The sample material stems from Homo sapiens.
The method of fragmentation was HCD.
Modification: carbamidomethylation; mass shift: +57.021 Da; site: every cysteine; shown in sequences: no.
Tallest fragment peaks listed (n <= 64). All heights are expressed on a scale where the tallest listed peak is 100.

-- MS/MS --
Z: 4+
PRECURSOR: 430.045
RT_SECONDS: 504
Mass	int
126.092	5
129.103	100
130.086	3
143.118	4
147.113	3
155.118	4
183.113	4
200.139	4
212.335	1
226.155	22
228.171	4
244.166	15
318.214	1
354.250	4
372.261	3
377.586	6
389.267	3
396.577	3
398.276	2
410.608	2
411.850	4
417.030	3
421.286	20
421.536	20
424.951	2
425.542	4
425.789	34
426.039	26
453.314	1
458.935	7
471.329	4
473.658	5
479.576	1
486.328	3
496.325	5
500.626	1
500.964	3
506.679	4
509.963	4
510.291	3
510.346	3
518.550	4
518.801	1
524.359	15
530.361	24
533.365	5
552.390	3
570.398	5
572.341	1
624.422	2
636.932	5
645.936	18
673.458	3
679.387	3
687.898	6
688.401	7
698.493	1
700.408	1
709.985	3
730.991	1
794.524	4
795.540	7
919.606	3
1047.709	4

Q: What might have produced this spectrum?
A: KAVKPKAAKPKVVKPK
Reliability: 99%
Alternative assignments: none close

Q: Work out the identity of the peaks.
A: [(147.113, "y1"), (244.166, "y2"), (372.261, "y3"), (471.329, "y4"), (570.398, "y5"), (698.493, "y6"), (795.540, "y7"), (398.276, "y7²⁺"), (533.365, "y10²⁺"), (645.936, "y12²⁺"), (709.985, "y13²⁺"), (473.658, "y13³⁺"), (506.679, "y14³⁺"), (530.361, "y15³⁺"), (200.139, "b2"), (524.359, "b5"), (794.524, "b8"), (510.346, "b10²⁺"), (673.458, "b13²⁺"), (129.103, "y1-H2O"), (130.086, "y1-NH3"), (226.155, "y2-H2O"), (354.250, "y3-H2O"), (183.113, "b2-NH3"), (318.214, "b6-NH3²⁺"), (425.542, "prec-H2O⁴⁺"), (425.789, "prec-NH3⁴⁺"), (496.325, "PKAAK internal"), (552.390, "PKVVK internal"), (426.039, "prec-NH3⁴⁺ iso1")]

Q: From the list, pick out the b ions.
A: b2, b5, b8, b10 and b13.

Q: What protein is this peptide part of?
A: Histone H1.2 (H1-2, P16403), residues 191 to 206.